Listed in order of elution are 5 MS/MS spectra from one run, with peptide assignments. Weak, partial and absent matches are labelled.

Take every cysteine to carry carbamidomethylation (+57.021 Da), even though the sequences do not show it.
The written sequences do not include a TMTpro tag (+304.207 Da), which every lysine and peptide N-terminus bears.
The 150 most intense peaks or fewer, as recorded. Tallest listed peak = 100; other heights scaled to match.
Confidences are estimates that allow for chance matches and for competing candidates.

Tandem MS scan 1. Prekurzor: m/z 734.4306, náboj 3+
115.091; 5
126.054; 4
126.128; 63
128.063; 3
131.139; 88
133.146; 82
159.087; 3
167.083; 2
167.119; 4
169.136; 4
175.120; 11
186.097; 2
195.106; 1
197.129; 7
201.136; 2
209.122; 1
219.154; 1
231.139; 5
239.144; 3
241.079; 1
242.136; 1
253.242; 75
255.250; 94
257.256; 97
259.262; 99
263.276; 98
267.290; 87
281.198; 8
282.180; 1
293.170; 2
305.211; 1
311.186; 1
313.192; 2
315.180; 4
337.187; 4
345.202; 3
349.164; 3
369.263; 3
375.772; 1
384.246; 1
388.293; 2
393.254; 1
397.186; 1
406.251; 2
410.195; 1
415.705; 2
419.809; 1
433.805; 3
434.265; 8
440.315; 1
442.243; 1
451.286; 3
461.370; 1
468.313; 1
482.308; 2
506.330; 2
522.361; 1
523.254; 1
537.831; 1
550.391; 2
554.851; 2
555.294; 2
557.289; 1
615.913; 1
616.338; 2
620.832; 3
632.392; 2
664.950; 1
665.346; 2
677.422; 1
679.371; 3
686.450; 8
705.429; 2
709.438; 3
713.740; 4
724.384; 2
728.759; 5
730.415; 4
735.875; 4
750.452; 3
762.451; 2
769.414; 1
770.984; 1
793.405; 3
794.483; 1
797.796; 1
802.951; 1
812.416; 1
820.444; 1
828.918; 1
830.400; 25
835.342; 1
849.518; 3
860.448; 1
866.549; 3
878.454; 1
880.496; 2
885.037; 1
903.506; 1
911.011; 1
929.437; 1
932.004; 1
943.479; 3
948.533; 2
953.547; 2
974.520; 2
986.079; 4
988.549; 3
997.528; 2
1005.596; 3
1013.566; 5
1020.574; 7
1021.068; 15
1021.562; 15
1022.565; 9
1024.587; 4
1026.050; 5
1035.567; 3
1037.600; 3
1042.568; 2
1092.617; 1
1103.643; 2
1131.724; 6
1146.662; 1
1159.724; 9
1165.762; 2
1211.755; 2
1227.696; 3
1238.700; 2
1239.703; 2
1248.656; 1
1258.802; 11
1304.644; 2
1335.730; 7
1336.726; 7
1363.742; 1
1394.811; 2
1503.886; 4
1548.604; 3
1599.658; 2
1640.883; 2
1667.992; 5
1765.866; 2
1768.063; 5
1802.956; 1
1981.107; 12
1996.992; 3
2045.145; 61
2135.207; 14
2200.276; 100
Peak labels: y1 +R 175.120, y7 830.400, y7++ 415.705, y8 +L 943.479, y9 +V 1042.568, y11 +PV 1238.700, y12 +P 1335.730, y13 +K 1768.063, b1 +E 434.265, b2 +K 866.549, b3++ +P 482.308, b5 +PV 1159.724, b6 +V 1258.802, b7++ +L 686.450, b2-NH3 849.518, b13-NH3++ 1005.596, p-NH3+++ 728.759, tag reporter 126.128, tag reporter 131.139, tag reporter 133.146, y11 13C 1239.703, y12 13C 1336.726
Peptide: EKPPVVLPAQETER
Reliability: 90%
Could also be: none
Theoretical neutral mass: 2200.2713 Da | Matched intensity: 25% | Bonds covered: 7 of 13

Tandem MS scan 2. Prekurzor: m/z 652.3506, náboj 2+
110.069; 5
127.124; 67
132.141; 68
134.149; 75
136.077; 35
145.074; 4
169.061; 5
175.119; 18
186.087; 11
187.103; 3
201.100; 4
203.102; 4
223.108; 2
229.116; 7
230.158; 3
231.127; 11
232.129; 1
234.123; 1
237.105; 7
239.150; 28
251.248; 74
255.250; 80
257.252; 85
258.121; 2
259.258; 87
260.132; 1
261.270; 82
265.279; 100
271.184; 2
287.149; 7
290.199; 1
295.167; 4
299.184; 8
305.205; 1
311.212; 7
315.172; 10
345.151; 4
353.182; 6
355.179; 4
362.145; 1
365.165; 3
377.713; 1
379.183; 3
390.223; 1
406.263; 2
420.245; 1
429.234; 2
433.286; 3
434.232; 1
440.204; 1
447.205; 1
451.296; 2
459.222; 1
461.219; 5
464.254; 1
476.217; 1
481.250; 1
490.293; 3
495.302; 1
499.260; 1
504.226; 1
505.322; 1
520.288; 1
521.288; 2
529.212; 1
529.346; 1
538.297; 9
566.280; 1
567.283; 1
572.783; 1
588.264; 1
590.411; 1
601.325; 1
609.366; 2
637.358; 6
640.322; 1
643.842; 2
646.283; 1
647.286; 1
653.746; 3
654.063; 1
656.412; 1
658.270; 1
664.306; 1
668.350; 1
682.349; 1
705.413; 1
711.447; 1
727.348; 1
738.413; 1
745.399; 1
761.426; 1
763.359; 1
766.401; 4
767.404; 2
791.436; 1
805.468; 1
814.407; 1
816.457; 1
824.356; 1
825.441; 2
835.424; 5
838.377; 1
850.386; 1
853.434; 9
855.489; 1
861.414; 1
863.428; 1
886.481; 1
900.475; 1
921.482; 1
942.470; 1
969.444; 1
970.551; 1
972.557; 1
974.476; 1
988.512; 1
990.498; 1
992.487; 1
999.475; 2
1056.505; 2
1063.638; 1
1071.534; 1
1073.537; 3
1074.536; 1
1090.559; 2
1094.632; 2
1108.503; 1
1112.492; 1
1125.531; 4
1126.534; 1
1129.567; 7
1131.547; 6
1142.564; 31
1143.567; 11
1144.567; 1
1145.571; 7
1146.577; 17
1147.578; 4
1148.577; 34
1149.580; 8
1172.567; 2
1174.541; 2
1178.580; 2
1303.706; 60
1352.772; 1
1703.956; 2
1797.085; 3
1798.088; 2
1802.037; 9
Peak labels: y1 +R 175.119, y4 +SYL 538.297, y6 +FE 814.407, y7 +Q 942.470, b2 +GQ 490.293, b3 +F 637.358, b4 +E 766.401, b5 +S 853.434, b7 +YL 1129.567, y3-NH3 434.232, y4-H2O 520.288, b5-H2O 835.424, b6-NH3 999.475, a3 609.366, a4 738.413, a5 825.441, p-NH3++ 643.842, Y immonium 136.077, tag reporter 127.124, tag reporter 132.141, tag reporter 134.149, b4 13C 767.404
Peptide: GQFESYLR
Reliability: 90%
Could also be: none
Theoretical neutral mass: 1302.6893 Da | Matched intensity: 25% | Bonds covered: 6 of 7

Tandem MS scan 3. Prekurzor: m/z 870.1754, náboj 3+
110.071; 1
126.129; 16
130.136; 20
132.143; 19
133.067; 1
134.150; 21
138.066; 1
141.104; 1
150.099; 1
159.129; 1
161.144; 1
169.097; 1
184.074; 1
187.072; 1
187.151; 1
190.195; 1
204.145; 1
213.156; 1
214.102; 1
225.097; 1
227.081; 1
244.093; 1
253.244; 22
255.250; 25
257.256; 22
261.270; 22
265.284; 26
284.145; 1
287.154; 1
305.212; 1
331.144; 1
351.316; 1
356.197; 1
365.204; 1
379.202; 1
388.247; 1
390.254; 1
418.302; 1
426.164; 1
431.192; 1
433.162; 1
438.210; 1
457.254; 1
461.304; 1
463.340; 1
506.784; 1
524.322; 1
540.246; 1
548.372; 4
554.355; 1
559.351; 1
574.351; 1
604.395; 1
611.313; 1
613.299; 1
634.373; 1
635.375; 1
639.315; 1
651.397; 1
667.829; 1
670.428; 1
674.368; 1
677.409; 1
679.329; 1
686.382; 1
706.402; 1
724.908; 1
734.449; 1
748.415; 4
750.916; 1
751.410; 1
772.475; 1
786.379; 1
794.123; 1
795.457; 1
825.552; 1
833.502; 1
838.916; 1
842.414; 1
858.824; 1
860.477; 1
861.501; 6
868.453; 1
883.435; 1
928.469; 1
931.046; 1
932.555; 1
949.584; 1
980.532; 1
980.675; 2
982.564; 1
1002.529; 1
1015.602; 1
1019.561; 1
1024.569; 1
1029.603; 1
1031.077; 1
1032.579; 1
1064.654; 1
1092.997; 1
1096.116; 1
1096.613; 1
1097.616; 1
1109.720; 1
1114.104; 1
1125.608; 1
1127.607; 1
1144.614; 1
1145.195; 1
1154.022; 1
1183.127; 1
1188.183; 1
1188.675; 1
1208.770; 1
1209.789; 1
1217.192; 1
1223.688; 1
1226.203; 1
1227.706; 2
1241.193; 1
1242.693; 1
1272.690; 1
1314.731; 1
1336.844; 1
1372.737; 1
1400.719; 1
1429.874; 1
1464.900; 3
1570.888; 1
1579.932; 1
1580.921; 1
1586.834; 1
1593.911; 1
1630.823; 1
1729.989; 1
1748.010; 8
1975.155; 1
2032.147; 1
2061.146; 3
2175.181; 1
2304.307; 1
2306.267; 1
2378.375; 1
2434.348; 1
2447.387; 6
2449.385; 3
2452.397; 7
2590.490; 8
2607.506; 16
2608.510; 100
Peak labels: y2 +PK 548.372, y3 +K 980.675, y4 +E 1109.720, y6 +QV 1336.844, y7 +Q 1464.900, y8 +D 1579.932, y10 +PA 1748.010, y11++ +I 931.046, y12 +N 1975.155, y14++ +SE 1096.116, b1 +L 418.302, b3 +SE 634.373, b4 +N 748.415, b5 +I 861.501, b8 +PAD 1144.614, b10 +QQ 1400.719, b13 +VEK 2061.146, b13++ 1031.077, a5 833.502, a10 1372.737, p 2608.510, whole tag 305.212, tag reporter 126.129, tag reporter 130.136, tag reporter 132.143, tag reporter 134.150, y14++ 13C 1096.613
Peptide: LSENIPADQQVEKPK
Reliability: 90%
Could also be: none
Theoretical neutral mass: 2607.5054 Da | Matched intensity: 53% | Bonds covered: 11 of 14

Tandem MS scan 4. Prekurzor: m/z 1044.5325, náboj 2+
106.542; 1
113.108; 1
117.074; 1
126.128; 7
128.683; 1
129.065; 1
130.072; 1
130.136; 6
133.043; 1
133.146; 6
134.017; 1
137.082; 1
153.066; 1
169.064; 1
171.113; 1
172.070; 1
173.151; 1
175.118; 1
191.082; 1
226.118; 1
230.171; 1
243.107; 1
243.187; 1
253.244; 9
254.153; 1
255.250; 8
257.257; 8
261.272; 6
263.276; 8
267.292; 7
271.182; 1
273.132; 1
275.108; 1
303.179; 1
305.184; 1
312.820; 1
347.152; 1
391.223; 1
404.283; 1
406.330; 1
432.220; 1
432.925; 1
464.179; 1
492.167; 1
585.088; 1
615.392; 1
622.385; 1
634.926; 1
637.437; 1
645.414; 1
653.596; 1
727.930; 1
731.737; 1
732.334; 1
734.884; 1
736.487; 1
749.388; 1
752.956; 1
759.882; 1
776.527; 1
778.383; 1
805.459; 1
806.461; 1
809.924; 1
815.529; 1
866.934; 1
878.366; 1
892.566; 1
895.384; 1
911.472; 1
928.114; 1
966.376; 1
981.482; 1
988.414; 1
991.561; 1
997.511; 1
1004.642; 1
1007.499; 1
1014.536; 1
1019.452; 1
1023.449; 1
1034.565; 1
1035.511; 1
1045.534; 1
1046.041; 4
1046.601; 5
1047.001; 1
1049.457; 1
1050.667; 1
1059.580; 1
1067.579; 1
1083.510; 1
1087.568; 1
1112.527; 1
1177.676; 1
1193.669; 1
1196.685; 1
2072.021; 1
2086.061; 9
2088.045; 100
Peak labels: y1 +R 175.118, y2 +Q 303.179, y3 +E 432.220, y6 +GNE 732.334, y7 +Y 895.384, y8 +Q 1023.449, b1 +V 404.283, b3 +IQ 645.414, b4 +C 805.459, b7 +FIQ 1193.669, y7-NH3 878.366, p-H2O++ 1035.511, p 2088.045, C(cam) immonium 133.043, tag reporter 126.128, tag reporter 130.136, tag reporter 133.146, b4 13C 806.461
Peptide: VIQCFIQYGNEEQR
Reliability: 60%
Could also be: none

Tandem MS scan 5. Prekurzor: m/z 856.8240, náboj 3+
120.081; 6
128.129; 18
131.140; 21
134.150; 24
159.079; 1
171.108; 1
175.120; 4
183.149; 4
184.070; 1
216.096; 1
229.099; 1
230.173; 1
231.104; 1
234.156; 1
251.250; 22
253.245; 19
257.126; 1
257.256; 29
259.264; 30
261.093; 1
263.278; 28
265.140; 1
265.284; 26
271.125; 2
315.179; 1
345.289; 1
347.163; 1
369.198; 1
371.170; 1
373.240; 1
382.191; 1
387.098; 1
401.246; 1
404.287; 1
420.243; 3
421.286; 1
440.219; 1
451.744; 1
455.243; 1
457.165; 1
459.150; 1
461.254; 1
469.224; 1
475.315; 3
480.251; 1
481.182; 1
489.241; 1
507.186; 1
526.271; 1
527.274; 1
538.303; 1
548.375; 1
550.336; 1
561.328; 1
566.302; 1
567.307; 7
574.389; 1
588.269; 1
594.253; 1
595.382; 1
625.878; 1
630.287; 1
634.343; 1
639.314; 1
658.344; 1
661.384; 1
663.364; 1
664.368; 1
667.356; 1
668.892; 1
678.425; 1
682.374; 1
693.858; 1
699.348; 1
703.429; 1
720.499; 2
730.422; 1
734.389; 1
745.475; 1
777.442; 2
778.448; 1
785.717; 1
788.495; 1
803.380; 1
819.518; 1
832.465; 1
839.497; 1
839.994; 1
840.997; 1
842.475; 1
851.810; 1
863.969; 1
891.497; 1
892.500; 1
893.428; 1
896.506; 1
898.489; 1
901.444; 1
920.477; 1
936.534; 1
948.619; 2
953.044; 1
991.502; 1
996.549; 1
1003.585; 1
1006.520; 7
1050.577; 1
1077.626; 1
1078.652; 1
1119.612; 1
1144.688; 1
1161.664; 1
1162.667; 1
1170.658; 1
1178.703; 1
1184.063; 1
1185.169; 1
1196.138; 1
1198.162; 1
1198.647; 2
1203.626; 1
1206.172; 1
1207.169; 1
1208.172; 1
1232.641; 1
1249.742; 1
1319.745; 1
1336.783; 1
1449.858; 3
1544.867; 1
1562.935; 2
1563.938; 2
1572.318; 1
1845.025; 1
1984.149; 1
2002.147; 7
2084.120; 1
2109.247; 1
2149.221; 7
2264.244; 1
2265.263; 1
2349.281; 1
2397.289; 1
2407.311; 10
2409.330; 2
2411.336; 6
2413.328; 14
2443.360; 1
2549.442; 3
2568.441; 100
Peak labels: y1 +R 175.120, y3 +KI 720.499, y5 +LD 948.619, y7 +TE 1178.703, y8 +A 1249.742, y9 +S 1336.783, y9++ 668.892, y10 +L 1449.858, y11 +L 1562.935, y12++ +D 839.497, y13++ +N 896.506, y14++ +L 953.044, y15 +P 2002.147, y16 +F 2149.221, b1 +D 420.243, b2 +F 567.307, b3 +P 664.368, b4 +L 777.442, b5 +N 891.497, b6 +D 1006.520, b7 +L 1119.612, y7-NH3 1161.664, y9-NH3 1319.745, y15-H2O 1984.149, b15-NH3 2264.244, p 2568.441, F immonium 120.081, tag reporter 128.129, tag reporter 131.140, tag reporter 134.150, b4 13C 778.448, y12++ 13C 839.994, b5 13C 892.500, y7-NH3 13C 1162.667, y11 13C 1563.938, b15-NH3 13C 2265.263
Peptide: DFPLNDLLSATELDKIR
Reliability: 90%
Could also be: none
Theoretical neutral mass: 2567.4456 Da | Matched intensity: 46% | Bonds covered: 13 of 16

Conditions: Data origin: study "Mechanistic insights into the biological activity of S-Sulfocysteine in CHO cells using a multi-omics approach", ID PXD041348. organism=Cricetulus griseus. Sample conditions: run type: fraction series; strain: CHO-K1 GS; material: cells; extract: tryptic peptides, high pH reversed-phase fraction; fraction: fraction 3. Protease for the digest: trypsin. Spectrometer: timsTOF Pro.